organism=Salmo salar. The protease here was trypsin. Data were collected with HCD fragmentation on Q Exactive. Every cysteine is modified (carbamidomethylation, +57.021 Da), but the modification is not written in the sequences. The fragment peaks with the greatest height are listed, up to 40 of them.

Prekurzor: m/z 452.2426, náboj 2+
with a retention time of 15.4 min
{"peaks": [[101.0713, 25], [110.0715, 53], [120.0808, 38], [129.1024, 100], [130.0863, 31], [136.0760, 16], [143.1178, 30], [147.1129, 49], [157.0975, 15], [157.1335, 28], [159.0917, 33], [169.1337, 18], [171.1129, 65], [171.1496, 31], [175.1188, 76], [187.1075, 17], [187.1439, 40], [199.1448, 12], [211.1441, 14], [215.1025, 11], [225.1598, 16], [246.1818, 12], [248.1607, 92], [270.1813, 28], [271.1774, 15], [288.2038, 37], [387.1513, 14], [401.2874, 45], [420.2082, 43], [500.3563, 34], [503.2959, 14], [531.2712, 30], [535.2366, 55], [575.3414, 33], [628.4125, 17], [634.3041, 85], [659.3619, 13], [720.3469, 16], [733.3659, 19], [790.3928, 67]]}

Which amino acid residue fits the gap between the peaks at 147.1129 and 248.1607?
The residue matching the gap of 101.0478 is threonine (T), residue mass 101.0477.

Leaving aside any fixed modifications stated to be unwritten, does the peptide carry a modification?
Yes - deamidation on N7.

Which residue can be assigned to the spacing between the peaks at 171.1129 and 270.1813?
The step is 99.0684; valine (V) has residue mass 99.0684 and matches it.

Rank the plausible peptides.
LGVVDGN[+0.9840]TK (high)

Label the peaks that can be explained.
y1 +K 147.1129, y2 +T 248.1607, y4 +GN[+0.9840] 420.2082, y5 +D 535.2366, y6 +V 634.3041, y7 +V 733.3659, y8 +G 790.3928, b2 +LG 171.1129, b3 +V 270.1813, y1-18 129.1024, y1-17 130.0863, a2 143.1178, internal-GV 157.0975, internal-VV-28 171.1496, internal-VD-28 187.1075, internal-VV 199.1448, internal-VD 215.1025, internal-VDGN[+0.9840] 387.1513

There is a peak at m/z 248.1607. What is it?
The annotation at m/z 248.1607 is y2, which stands for the last 2 residues (TK), charge 1+.